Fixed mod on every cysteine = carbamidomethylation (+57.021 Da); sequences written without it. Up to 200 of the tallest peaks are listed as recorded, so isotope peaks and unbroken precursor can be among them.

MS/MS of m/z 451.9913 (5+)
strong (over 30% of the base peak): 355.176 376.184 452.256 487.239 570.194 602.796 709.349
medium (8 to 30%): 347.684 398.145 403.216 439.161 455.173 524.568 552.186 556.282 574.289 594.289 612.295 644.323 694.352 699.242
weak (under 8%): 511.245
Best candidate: MHEGDEGPGHHHKPGLGEGT[Phospho]P (fairly high)
PTMs: phosphorylation on T20 | Elemental formula: C91H135N30O34PS | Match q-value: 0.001 | From protein: Protein S100-A9 (S100A9, P06702) | Residues: 94-114 | Observed mass: 2254.920 Da | Residues the ladder does not order: M1-E3, G7-P21
Annotation: 570.19 (b5) | 709.35 (y8-H3PO4) | 398.15 (b3) | 612.30 (y7-H3PO4) | 556.28 (y11-H3PO4++) | 552.19 (b5-H2O) | 699.24 (b6) | 455.17 (b4) | 694.35 (PGHHHK internal)

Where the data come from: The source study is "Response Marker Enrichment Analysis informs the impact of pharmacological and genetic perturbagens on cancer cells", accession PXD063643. The sample was sourced from Homo sapiens. Recorded for this sample: strain: P31/FUJ; material: acute myeloid leukaemia cell line cells; health: acute myeloid leukaemia; extract: phosphopeptide enrichment (TiO2). The peptides result from digestion with trypsin. Source instrument: Q Exactive.